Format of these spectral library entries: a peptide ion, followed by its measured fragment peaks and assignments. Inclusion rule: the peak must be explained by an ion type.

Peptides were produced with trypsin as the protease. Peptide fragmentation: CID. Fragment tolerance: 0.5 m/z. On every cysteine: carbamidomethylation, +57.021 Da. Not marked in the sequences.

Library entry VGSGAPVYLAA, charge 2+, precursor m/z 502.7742
[
• 161.04|662 <y2>
• 274.14|972 <y3>
• 372.14|3538 <b5>
• 437.22|1868 <y4>
• 493.55|9999 <precursor-H2O^2>
• 568.29|1815 <b7>
• 633.37|4657 <y6>
• 634.26|1149 <y6 iso1>
• 731.34|1878 <b8>
• 743.44|634 <y8-H2O>
• 844.43|3620 <b9>
• 845.44|818 <b9 iso1>
• 915.52|1988 <b10>
• 916.50|701 <b10 iso1>
]
Match probability: 99%